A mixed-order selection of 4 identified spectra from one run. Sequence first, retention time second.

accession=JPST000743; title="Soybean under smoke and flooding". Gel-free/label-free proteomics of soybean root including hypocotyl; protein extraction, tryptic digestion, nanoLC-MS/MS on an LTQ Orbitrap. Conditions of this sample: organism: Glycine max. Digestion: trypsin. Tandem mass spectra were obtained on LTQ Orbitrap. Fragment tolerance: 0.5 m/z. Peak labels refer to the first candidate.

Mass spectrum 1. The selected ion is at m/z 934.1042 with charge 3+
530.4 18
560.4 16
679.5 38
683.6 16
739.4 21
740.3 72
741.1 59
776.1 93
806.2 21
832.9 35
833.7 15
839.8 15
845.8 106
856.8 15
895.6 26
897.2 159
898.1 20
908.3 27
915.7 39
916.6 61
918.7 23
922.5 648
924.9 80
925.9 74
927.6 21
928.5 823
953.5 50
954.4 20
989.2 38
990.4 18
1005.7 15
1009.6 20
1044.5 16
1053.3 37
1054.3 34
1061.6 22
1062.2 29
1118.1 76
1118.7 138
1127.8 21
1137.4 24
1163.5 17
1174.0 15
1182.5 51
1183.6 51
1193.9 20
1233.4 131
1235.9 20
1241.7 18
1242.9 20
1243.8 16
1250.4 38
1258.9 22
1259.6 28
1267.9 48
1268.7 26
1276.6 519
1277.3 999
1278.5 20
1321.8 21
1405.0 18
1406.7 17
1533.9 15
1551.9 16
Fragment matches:
mz,ion
740.3,y14++
776.1,y15++ or b14++
806.2,b7-H2O
845.8,y24-NH3+++ or y24-H2O+++
897.2,y17++
953.5,y18++
989.2,y19++
1061.6,b19++
1118.1,y21++
1137.4,b10
1182.5,y22++
1233.4,y23++ or y12-NH3
1276.6,y24++
Ranking:
  TFSTEEEAIELANDTHYGLGSAVMSK | near certain
Elution time: 50.7 minutes

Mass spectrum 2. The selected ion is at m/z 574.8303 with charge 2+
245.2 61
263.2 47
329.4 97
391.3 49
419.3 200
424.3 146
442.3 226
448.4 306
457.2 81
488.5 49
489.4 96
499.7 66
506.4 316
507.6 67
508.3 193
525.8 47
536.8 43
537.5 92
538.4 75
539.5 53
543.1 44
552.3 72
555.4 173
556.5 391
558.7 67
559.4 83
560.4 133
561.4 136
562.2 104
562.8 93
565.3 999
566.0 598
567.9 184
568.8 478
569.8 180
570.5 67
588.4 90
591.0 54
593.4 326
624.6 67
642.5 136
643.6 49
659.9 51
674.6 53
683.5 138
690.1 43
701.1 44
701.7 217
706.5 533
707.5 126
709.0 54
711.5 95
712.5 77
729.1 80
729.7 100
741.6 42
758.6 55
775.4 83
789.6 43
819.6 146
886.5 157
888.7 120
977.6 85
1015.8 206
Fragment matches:
mz,ion
245.2,y2-H2O
263.2,y2
391.3,y3
448.4,y4
561.4,y5
566.0,prec-H2O++
570.5,b5-H2O
588.4,b5
674.6,y6
683.5,b6-H2O
701.7,b6
775.4,y7
888.7,y8
1015.8,b9
Ranking:
  FLLTLLGKED | very likely
  FILTLLGKED | long shot
Elution time: 53.2 minutes

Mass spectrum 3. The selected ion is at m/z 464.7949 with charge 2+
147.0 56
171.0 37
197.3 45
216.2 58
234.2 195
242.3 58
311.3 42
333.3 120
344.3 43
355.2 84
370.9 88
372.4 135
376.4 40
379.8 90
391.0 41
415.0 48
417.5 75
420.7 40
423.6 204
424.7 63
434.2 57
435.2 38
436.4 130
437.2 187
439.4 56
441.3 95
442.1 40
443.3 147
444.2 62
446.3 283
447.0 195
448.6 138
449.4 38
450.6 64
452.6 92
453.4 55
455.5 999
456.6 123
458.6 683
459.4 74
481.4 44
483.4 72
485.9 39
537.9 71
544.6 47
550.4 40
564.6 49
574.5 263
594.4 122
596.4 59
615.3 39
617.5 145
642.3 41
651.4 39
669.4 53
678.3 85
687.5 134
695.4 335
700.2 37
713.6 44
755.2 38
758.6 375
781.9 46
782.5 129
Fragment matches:
mz,ion
147.0,y1
216.2,y2-H2O
234.2,y2
242.3,b3
333.3,y3
355.2,b4
379.8,y7++
436.4,y8++
446.3,y4
455.5,prec-H2O++
483.4,b5
574.5,y5
596.4,b6
669.4,y6-H2O
678.3,b7-NH3
687.5,y6
695.4,b7
758.6,y7
782.5,b8
Ranking:
  GLALQLVSK | near certain
Elution time: 36.0 minutes

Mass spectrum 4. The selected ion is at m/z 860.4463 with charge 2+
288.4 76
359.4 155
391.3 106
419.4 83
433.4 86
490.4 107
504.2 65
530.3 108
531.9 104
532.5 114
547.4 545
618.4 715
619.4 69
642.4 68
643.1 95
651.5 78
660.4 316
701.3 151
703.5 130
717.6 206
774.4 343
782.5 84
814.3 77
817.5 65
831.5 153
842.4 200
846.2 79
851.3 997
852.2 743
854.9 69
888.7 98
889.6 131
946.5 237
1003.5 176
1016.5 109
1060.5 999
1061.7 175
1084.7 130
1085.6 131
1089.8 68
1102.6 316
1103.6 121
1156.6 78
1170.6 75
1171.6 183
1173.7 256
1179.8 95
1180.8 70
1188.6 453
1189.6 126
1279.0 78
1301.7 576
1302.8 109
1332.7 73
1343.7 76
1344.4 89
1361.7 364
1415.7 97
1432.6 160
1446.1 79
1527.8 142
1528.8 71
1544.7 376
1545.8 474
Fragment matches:
mz,ion
288.4,y2
359.4,y3
391.3,a4
419.4,b4
490.4,y4
504.2,a5
532.5,b5
547.4,y5
618.4,y6
619.4,y6 isotope
642.4,b6-H2O
651.5,y13++
660.4,b6
701.3,y14++
717.6,y7 or b7
774.4,y8
782.5,y15++
831.5,b8
851.3,prec-H2O++
889.6,y9
946.5,b9
1003.5,y10 or b10
1060.5,y11
1085.6,b11-NH3
1102.6,b11
1103.6,b11 isotope
1156.6,b12-NH3
1170.6,y12-H2O
1171.6,y12-NH3
1173.7,b12
1188.6,y12
1189.6,y12 isotope
1301.7,y13
1302.8,y13 isotope
1343.7,b14-H2O
1361.7,b14
1415.7,b15-NH3
1432.6,b15
1527.8,b16-H2O
1545.8,b16
Ranking:
  VGYVLQGNDGVAGMALR | near certain
Elution time: 42.5 minutes